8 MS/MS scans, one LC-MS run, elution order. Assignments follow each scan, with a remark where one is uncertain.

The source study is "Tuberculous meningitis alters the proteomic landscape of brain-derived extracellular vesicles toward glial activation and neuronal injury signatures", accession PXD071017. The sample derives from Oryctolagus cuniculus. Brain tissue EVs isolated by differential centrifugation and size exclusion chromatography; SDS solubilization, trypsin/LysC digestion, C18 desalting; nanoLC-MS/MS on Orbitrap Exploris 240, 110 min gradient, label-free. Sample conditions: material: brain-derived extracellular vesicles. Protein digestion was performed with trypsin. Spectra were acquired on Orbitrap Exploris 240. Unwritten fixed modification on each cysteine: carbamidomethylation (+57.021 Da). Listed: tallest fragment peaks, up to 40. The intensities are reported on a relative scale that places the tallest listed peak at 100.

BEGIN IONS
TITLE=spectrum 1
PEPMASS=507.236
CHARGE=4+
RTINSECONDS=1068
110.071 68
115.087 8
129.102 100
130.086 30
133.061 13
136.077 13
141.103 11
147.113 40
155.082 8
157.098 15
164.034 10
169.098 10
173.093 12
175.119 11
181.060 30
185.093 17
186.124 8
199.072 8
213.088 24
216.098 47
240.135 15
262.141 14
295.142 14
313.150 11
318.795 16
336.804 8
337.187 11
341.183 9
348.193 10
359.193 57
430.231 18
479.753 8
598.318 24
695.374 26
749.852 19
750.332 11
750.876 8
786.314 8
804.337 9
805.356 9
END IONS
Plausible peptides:
  SQPSQPSDHHETPPAAPDK - very high, 99%
Monoisotopic mass: 2024.9188 Da
Matched peaks:
147.113	y1
262.141	y2
359.193	y3
430.231	y4
598.318	y6
695.374	y7
348.193	y7 2+
749.852	y14 2+
216.098	b2
313.150	b3
129.102	y1-H2O
130.086	y1-NH3
341.183	y3-H2O
805.356	y15-NH3 2+
199.072	b2-NH3
295.142	b3-H2O
141.103	int. PA-CO
157.098	int. PS-CO
169.098	int. PA
185.093	int. PS
213.088	int. PD
240.135	int. PAA
337.187	int. PPAA
110.071	imm. H

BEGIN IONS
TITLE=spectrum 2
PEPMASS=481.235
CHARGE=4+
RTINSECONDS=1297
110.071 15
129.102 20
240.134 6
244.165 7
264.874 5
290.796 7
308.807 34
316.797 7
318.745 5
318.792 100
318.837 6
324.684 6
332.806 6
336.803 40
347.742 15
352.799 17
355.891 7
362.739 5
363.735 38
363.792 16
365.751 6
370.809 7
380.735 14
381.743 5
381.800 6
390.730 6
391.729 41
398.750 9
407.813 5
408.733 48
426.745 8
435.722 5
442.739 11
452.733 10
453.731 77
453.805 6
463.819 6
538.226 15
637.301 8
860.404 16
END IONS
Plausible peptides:
  HEEAAVAPEKPSSSEEPK - low, 60%
Matched peaks:
244.165	y2
860.404	y8
538.226	b5
637.301	b6
129.102	y1-H2O
110.071	imm. H

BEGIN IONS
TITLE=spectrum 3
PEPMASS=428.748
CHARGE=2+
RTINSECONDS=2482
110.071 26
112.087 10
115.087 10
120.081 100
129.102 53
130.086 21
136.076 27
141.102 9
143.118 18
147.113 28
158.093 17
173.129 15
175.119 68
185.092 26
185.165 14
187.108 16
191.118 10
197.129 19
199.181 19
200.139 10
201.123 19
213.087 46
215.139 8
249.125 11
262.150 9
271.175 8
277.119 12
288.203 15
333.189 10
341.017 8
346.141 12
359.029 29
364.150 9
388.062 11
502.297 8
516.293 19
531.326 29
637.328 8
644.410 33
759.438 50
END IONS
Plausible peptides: no confident match

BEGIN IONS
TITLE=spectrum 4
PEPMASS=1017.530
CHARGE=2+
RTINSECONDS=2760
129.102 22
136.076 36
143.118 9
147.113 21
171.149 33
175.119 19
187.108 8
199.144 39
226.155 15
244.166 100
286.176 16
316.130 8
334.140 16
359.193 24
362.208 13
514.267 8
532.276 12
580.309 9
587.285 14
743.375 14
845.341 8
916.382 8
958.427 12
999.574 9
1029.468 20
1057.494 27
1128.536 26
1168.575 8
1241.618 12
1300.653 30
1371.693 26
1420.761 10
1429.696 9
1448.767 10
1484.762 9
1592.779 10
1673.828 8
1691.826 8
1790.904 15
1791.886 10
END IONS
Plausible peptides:
  VVYSTLAGEQYHETLVPK - high, 90%
Monoisotopic mass: 2033.0470 Da
Matched peaks:
147.113	y1
244.166	y2
1300.653	y11
1371.693	y12
1484.762	y13
199.144	b2
362.208	b3
1691.826	b15
1790.904	b16
129.102	y1-H2O
226.155	y2-H2O
532.276	b5-H2O
1673.828	b15-H2O
171.149	a2
136.076	imm. Y
Another precursor seems to contribute: SVVLMSHLGRPDGVPMPDK [z=2] - b2 187.108, b3 286.176, y3 359.193, y5 587.285, y7 743.375, y11 1168.575, b14 1448.767

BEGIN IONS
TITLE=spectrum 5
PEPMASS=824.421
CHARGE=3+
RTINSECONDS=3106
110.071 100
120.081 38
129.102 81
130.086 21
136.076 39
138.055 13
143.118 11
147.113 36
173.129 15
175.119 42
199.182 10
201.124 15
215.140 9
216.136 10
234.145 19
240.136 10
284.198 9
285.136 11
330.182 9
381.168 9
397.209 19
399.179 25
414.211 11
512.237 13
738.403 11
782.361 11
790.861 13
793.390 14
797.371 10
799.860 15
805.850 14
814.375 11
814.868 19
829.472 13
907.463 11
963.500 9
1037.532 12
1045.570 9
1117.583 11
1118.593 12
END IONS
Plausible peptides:
  FNHFSLTLNTNHGHILLDYSK - high, 90%
Monoisotopic mass: 2470.2393 Da
Matched peaks:
147.113	y1
234.145	y2
397.209	y3
512.237	y4
738.403	y6
1045.570	y9
963.500	y17 2+
399.179	b3
129.102	y1-H2O
130.086	y1-NH3
216.136	y2-H2O
381.168	b3-H2O
173.129	int. SL-CO
201.124	int. SL
215.140	int. LT
285.136	int. HF
110.071	imm. H
120.081	imm. F
136.076	imm. Y

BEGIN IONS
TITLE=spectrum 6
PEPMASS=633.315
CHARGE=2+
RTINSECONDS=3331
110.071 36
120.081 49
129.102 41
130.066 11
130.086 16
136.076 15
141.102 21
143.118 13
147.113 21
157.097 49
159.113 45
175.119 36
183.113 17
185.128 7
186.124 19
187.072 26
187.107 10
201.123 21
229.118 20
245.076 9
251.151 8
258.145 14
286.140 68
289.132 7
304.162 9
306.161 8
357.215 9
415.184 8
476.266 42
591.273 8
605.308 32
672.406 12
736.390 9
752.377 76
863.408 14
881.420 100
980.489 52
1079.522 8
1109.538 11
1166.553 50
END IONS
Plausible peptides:
  VGEVEFEGLMR - very high, 99%
Monoisotopic mass: 1264.6122 Da
Matched peaks:
175.119	y1
306.161	y2
476.266	y4
605.308	y5
752.377	y6
881.420	y7
980.489	y8
1109.538	y9
1166.553	y10
157.097	b2
286.140	b3
289.132	y2-NH3
863.408	y7-H2O
129.102	a2
258.145	a3
187.072	int. GE
201.123	int. EV-CO
229.118	int. EV
415.184	int. GEVE
120.081	imm. F

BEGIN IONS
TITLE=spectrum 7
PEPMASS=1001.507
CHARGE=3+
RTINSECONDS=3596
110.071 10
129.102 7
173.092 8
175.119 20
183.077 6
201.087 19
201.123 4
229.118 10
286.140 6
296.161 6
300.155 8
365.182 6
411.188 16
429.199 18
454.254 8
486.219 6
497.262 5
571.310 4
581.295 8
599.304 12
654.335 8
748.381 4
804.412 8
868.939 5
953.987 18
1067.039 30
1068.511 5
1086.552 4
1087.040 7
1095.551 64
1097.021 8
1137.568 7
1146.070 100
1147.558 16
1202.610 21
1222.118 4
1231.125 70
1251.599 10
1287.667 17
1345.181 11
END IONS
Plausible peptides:
  EALDLGITGPEGIEISRPEELEAEAAHR - very high, 99%
Monoisotopic mass: 3001.4993 Da
Matched peaks:
175.119	y1
454.254	y4
654.335	y6
1251.599	y11
804.412	y14 2+
868.939	y15 2+
953.987	y17 2+
1067.039	y19 2+
1095.551	y20 2+
1146.070	y21 2+
1202.610	y22 2+
1231.125	y23 2+
1287.667	y24 2+
1345.181	y25 2+
201.087	b2
429.199	b4
599.304	b6
1087.040	y20-NH3 2+
1137.568	y21-NH3 2+
1222.118	y23-H2O 2+
183.077	b2-H2O
296.161	b3-H2O
411.188	b4-H2O
581.295	b6-H2O
173.092	a2
571.310	a6
201.123	int. IS
229.118	int. LD
286.140	int. DLG
300.155	int. ALD
110.071	imm. H

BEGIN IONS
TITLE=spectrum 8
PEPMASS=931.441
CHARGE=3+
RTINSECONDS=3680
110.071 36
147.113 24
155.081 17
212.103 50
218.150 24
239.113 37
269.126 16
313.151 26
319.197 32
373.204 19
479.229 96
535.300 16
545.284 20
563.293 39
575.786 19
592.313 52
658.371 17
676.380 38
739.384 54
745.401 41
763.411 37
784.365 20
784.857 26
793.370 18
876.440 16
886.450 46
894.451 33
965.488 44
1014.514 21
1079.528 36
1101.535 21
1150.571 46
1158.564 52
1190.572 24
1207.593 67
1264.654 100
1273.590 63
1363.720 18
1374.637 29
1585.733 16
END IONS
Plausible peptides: no confident match